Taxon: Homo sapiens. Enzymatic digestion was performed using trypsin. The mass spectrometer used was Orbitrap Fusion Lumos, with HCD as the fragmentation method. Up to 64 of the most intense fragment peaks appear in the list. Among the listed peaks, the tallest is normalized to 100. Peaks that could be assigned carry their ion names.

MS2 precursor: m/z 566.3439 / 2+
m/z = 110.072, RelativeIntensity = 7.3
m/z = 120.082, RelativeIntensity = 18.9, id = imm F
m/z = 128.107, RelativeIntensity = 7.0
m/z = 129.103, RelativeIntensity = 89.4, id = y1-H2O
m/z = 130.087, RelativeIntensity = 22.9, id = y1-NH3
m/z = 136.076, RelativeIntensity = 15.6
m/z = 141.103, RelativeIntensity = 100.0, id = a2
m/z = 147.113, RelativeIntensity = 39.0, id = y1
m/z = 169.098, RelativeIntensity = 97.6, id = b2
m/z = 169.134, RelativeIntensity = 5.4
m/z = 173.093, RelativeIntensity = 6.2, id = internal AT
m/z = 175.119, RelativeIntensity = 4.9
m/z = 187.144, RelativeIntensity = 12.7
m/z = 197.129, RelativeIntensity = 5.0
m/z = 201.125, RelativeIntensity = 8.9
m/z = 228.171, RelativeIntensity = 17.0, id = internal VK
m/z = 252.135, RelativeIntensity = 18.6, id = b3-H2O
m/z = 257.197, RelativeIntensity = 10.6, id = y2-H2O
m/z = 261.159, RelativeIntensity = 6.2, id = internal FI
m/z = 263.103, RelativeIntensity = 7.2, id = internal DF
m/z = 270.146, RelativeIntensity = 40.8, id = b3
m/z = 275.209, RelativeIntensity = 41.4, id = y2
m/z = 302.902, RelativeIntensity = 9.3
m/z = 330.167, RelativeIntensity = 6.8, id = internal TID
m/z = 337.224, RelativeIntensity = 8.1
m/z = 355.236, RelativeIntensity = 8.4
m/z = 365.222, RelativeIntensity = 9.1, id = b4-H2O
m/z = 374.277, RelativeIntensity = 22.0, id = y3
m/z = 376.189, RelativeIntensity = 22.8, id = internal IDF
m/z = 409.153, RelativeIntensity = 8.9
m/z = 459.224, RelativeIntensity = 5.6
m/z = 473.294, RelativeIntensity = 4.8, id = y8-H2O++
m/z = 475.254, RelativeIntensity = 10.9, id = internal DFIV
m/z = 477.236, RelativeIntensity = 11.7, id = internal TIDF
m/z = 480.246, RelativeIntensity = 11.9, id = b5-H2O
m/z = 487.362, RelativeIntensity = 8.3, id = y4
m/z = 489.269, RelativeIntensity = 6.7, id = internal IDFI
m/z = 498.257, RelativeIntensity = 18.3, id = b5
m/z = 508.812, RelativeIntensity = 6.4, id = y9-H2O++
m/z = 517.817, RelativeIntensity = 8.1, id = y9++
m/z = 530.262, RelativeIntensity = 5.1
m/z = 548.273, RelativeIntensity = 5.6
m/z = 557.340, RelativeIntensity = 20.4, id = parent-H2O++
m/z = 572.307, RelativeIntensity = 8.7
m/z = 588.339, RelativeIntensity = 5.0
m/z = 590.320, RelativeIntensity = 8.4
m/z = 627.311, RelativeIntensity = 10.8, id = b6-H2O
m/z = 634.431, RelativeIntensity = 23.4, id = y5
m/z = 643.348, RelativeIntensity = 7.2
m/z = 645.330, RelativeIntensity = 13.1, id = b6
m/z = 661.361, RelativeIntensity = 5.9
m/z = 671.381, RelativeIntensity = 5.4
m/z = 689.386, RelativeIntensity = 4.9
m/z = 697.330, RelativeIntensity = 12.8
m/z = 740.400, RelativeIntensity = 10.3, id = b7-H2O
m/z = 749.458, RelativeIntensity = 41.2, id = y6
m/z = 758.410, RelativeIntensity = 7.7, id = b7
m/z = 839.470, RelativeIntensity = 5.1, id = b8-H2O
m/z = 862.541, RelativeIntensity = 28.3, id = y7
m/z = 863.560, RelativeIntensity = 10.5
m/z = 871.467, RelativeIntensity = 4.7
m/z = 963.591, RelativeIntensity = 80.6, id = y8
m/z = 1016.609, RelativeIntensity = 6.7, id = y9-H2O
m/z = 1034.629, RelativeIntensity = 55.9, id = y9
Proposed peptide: PATIDFIVKK
Certainty: 99%
Not ruled out: none in contention
Modifications: none
Monoisotopic mass: 1130.6699 Da
Precursor error: +2.9 ppm
Matched intensity: 83%
Bonds covered: 9 of 9
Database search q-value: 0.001
Observed mass: 1130.673 Da
Peptide ends: one end was not made by the enzyme
Residues whose order the peaks leave open: none